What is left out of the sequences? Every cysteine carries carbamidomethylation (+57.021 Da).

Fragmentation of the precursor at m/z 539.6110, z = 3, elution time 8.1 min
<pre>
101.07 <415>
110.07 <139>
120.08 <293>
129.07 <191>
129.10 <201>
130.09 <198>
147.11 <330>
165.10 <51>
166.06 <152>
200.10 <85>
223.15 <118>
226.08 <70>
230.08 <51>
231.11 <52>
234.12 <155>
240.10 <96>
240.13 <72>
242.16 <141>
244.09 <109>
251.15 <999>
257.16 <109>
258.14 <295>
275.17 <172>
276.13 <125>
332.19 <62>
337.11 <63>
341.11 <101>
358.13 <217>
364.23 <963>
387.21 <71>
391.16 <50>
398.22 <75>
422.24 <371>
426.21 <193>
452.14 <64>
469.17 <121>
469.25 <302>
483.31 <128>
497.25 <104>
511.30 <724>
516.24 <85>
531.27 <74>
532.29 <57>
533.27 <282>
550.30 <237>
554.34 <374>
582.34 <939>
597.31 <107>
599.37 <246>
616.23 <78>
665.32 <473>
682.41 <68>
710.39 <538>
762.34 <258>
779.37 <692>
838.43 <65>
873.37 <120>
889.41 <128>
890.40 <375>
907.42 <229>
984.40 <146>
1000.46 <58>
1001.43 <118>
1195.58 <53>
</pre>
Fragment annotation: 147.11 is y1+ | 275.17 is y2+ | 422.24 is y3+ | 550.30 is y4+ | 665.32 is y5+ | 779.37 is y6+ | 907.42 is y7+ | 251.15 is b2+ | 364.23 is b3+ | 511.30 is b4+ | 582.34 is b5+ | 710.39 is b6+ | 1195.58 is b10+ | 129.10 is y1-H2O+ | 130.09 is y1-NH3+ | 257.16 is y2-H2O+ | 258.14 is y2-NH3+ | 532.29 is y4-H2O+ | 533.27 is y4-NH3+ | 762.34 is y6-NH3+ | 889.41 is y7-H2O+ | 890.40 is y7-NH3+ | 223.15 is a2+ | 483.31 is a4+ | 554.34 is a5+ | 200.10 is int. AQ | 230.08 is int. ND | 244.09 is int. DQ | 276.13 is int. QF | 332.19 is int. IFA | 358.13 is int. QND | 391.16 is int. DQF | 398.22 is int. HIF | 469.25 is int. HIFA | 101.07 is imm(Q) | 110.07 is imm(H) | 120.08 is imm(F)
Matches:
- IHIFAQQNDQFQK [very high]
Modifications: none | Molecular formula: C73H109N21O21 | Calculated mass: 1615.8107 Da | Error: +0.3 ppm | Order taken from the database: I1-H2

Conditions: Digestion protease: trypsin. The instrument in this experiment was Orbitrap Fusion Lumos.